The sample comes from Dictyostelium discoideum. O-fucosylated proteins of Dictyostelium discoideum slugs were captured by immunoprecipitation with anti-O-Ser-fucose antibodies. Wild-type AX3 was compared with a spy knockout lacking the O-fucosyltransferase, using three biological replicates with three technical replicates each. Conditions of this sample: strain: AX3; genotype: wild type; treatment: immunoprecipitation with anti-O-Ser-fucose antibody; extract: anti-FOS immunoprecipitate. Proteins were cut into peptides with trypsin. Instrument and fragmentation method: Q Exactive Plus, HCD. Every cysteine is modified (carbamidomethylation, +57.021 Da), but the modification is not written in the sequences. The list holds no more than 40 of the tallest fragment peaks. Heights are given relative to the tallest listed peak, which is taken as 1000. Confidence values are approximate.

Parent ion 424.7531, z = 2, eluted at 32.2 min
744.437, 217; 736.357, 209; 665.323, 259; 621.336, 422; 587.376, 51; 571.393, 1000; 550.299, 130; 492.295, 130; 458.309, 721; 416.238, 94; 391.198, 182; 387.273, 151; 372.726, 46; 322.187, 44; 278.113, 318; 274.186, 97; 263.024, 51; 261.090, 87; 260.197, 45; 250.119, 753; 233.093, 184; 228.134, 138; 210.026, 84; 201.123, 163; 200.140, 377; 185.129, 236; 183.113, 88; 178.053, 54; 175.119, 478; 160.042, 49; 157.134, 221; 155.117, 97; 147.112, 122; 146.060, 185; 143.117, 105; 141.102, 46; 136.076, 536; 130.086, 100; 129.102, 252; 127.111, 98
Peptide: NYLALVR (0.99)
PTMs: none
Precursor mass error: +0.1 ppm
Matched intensity: 57%
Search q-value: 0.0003
Protein: GTPase-activating Rap/Ran-GAP domain-like protein 3 (DDB_G0284065, Q54Q75)
Taxon: Dictyostelium discoideum
Neutral mass: 847.492 Da
Fragment annotation: y(1) (175.119) | y(2) (274.186) | y(3) (387.273) | y(4) (458.309) | y(5) (571.393) | b(2) (278.113) | b(3) (391.198) | b(2)-NH3 (261.090) | a(2) (250.119) | parent-NH3 2+ (416.238) | internal LA-CO (157.134) | internal LA (185.129) | imm. Y (136.076)